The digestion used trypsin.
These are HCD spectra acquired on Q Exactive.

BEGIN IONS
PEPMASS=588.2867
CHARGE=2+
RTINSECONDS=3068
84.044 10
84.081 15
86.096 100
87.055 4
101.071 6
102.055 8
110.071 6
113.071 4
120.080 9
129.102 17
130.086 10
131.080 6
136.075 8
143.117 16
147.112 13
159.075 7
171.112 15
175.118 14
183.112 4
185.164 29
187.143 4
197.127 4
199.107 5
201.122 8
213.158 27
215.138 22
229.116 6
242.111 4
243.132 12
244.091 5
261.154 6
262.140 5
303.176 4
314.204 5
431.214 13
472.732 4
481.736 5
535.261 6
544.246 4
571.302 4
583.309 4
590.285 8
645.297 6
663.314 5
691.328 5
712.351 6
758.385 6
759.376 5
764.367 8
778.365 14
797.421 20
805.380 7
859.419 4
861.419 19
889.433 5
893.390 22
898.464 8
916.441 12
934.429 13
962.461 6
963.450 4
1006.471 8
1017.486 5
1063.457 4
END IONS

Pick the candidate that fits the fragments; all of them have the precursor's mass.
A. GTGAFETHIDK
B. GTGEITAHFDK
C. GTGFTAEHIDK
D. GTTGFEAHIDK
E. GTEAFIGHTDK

D, which is GTTGFEAHIDK. Matched b and y fragment ions: 5 for A, 4 for B, 6 for C, 8 for D and 4 for E.

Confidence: 99%
What each peak is: y1+ 147.112, y2+ 262.140, y5+ 583.309, y6+ 712.351, y7+ 859.419, y8+ 916.441, y9+ 1017.486, b2+ 159.075, y1-H2O+ 129.102, y1-NH3+ 130.086, b3-H2O+ 242.111, a2+ 131.080, E-H2O immonium 84.044, K-NH3 immonium 84.081, L/I immonium 86.096, E immonium 102.055, H immonium 110.071, F immonium 120.080